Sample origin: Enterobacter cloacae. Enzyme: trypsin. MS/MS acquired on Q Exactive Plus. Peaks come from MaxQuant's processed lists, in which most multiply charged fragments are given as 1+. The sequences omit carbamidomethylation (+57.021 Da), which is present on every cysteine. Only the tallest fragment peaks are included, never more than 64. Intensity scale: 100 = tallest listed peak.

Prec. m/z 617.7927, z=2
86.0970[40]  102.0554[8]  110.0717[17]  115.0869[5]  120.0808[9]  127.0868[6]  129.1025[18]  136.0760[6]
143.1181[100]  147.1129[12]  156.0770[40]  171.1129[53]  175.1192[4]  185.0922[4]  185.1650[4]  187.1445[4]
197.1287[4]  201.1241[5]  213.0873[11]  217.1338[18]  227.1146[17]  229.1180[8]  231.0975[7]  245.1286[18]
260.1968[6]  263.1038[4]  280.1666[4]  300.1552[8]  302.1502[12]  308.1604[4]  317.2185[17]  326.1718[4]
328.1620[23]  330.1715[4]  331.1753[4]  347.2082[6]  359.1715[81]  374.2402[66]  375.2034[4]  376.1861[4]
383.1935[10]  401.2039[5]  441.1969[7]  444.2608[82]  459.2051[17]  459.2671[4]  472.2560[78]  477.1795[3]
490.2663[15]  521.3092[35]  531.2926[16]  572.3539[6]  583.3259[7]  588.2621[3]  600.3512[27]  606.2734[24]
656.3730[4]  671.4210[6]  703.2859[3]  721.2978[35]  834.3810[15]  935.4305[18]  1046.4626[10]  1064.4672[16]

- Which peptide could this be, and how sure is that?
  1. AVETIDFMTAH	99%

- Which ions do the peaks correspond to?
  a_2 (143.12), b_2 (171.11), y_1 (156.08), immonium L/I (86.10), y_6 (721.30), y_5 (606.27), y_3 (328.16), y_8 (935.43), y_2 (227.11), y_4 (459.21), immonium H (110.07), y_9 (1064.47), y_7 (834.38), internal ET-H2O (213.09), b_4-H2O (383.19), y_9-H2O (1046.46), immonium F (120.08), internal VE (229.12), immonium E (102.06), b_3 (300.16), y_4-H2O (441.20), internal ET (231.10), b_4 (401.20), internal VE-CO (201.12), internal DF (263.10), internal IDF (376.19), y_6-H2O (703.29), y_5-H2O (588.26)

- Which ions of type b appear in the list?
  b2, b3 and b4.

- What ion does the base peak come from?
  m/z 143.1181, ion a_2, the first 2 residues (AV), charge 1+, minus CO.